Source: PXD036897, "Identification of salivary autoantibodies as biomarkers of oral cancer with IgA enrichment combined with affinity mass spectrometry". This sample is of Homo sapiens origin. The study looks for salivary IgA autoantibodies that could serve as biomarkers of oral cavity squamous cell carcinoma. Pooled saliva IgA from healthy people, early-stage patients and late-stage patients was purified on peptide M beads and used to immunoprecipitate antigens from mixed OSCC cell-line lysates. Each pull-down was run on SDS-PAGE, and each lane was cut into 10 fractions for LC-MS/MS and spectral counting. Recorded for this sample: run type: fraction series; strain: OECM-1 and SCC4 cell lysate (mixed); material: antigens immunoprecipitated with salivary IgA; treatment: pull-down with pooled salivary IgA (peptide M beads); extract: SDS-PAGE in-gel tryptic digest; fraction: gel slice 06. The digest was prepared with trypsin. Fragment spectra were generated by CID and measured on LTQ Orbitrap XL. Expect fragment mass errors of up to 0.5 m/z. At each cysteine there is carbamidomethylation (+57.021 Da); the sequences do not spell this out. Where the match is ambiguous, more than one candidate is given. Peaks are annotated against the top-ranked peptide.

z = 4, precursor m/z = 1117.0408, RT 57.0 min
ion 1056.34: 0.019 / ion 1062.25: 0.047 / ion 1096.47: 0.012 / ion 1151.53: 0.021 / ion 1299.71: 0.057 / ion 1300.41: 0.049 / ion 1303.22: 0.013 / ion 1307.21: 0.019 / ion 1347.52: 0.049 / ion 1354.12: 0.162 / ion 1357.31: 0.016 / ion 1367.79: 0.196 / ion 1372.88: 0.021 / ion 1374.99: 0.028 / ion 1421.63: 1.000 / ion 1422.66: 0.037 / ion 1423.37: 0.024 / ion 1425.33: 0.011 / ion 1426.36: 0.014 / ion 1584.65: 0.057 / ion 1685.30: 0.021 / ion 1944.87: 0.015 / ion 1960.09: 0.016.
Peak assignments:
1421.63  b13
1584.65  b14 +Y
1944.87  b17 +LSC
1367.79  b23++
1422.66  b13 isotope
Candidate sequences: {"ISIWPALTQVAIQYLSCPMCSWQSECIFTKNSHFHPK": "weak"}